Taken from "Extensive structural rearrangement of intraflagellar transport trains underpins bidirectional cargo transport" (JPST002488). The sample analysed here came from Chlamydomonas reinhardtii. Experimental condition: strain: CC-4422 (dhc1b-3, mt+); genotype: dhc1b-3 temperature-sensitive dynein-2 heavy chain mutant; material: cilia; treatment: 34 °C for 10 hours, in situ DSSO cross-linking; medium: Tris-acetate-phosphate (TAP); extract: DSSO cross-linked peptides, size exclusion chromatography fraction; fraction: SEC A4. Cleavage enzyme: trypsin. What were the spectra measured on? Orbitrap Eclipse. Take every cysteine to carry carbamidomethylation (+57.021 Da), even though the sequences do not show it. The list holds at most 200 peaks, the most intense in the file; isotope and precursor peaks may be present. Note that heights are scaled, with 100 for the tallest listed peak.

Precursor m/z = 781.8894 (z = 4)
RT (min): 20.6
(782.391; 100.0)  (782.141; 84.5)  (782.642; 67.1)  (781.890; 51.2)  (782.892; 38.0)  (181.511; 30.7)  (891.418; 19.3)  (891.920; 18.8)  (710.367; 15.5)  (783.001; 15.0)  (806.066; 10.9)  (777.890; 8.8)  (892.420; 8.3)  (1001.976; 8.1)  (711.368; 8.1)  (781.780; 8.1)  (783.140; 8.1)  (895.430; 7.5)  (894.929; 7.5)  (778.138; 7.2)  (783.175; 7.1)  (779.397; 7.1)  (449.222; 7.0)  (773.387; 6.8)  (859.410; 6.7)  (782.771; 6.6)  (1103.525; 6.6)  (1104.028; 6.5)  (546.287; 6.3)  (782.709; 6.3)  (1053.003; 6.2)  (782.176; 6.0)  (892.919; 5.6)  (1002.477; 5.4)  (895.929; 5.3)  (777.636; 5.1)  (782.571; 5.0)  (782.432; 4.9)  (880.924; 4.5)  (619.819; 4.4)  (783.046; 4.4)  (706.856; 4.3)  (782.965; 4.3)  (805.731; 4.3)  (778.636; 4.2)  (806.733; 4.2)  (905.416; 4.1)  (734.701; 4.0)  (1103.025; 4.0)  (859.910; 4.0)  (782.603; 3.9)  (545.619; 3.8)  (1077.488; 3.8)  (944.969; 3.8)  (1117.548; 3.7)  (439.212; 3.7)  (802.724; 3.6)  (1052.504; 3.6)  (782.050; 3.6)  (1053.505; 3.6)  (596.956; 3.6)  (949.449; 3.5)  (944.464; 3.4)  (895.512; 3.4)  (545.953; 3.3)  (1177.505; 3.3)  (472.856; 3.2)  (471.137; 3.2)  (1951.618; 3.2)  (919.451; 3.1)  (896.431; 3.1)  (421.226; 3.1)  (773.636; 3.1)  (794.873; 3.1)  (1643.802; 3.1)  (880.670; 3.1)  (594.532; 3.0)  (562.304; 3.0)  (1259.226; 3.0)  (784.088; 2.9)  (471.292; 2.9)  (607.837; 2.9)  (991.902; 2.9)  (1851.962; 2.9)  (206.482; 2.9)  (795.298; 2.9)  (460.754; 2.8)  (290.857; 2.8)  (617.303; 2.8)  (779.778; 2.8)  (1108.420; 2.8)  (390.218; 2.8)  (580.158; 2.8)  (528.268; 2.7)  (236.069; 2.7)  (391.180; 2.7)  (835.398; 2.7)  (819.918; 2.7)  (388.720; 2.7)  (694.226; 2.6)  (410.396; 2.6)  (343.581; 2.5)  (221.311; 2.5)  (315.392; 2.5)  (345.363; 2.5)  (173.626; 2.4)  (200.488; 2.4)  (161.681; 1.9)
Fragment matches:
471.29	y(5)
1117.55	y(11)
859.41	y(16)(2+)
894.93	y(17)(2+)
596.96	y(17)(3+)
944.46	y(18)(2+)
1001.98	y(19)(2+)
1052.50	y(20)(2+)
1103.03	y(21)(2+)
773.39	y(22)(3+)
805.73	y(23)(3+)
439.21	b(4)
710.37	b(7)
460.75	b(9)(2+)
734.70	b(21)(3+)
777.64	parent-NH3(4+)
781.89	parent(4+)
528.27	int. PLTTD
711.37	b(7)+i
777.89	parent-NH3(4+)+i
778.14	parent-NH3(4+)+2i
782.14	parent(4+)+i
782.39	parent(4+)+2i
806.07	y(23)(3+)+i
859.91	y(16)(2+)+i
895.43	y(17)(2+)+i
895.93	y(17)(2+)+2i
896.43	y(17)(2+)+3i
944.97	y(18)(2+)+i
1002.48	y(19)(2+)+i
1053.00	y(20)(2+)+i
1053.51	y(20)(2+)+2i
1103.53	y(21)(2+)+i
1104.03	y(21)(2+)+2i
Leading candidate: MGLHTGIPLTTDVAFNHTTGHMAYSGGPLK
Chance of being right: 90%
Modified residues: none; Molecular formula: C138H214N38O41S2; Precursor error: +0.5 ppm; Bonds covered: 12 of 29; From protein: Guanylate cyclase domain-containing protein (CHLRE_15g635000v5, A0A2K3CWD4); Protein positions: 1961-1990; Organism: Chlamydomonas reinhardtii; Precursor neutral mass: 3123.528 Da; Stretches of unproven order: M1-H4, T5-I7, F15-T19, G20-H21, M22-S25, G26-K30